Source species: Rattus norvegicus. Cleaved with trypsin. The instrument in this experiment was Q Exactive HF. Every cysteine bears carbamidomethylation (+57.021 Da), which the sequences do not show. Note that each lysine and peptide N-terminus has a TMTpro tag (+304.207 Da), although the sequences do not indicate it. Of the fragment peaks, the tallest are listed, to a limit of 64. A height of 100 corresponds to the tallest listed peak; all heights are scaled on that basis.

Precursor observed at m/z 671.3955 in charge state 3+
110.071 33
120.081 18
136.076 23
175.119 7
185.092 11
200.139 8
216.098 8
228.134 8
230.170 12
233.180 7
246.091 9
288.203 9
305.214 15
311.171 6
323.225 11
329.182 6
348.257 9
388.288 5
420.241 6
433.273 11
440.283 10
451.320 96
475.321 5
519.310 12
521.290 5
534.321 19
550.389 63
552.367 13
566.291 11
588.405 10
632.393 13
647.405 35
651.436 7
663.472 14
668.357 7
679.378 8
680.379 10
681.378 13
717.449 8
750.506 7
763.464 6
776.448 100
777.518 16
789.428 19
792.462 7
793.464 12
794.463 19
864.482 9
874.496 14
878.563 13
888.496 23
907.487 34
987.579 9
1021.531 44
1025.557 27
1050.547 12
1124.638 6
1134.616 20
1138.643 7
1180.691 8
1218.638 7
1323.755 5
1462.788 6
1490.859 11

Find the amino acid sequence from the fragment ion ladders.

The precursor at m/z 671.3955, charge 3+, has a neutral mass of 2011.165 Da.

We read the y series from the C-terminus, starting from water plus a proton (19.018):
y1 451.320: +432.302 = K(+304.21)
y2 550.389: +99.069 = V
y3 663.472: +113.083 = L/I
y4 777.518: +114.046 = N
y5 878.563: +101.045 = T
Remainder from the last y ion to MH+: 1133.61 = a stretch of undetermined residues

We read the b series from the N-terminus, starting from a proton (1.007):
b1 433.273: +432.266 = Q with the terminal +304.21
b2 534.321: +101.048 = T
b3 647.405: +113.084 = L/I
b4 776.448: +129.043 = E
b5 907.487: +131.039 = M
b6 1021.531: +114.044 = N
b7 1134.616: +113.085 = L/I
b 1462.788: +328.172 = a stretch of undetermined residues
MH+ less water exceeds the last b ion by 531.37, corresponding to perhaps K(+304.21) + V (order unknown)

Assigned peptide QTLEMNLTNLVK, theoretical mass 2011.163 Da. The mass differences alone cannot distinguish L from I.

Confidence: secure, 99%
Ion assignments: 200.139 = NL-CO internal, 216.098 = TN internal, 228.134 = NL internal, 246.091 = MN internal, 305.214 = whole tag, 311.171 = NLT-H2O internal, 329.182 = NLT internal, 433.273 = b1, 451.320 = y1, 534.321 = b2, 550.389 = y2, 647.405 = b3, 663.472 = y3, 776.448 = b4, 777.518 = y4, 878.563 = y5, 907.487 = b5, 1021.531 = b6, 1134.616 = b7, 1218.638 = b8-NH3, 1462.788 = b10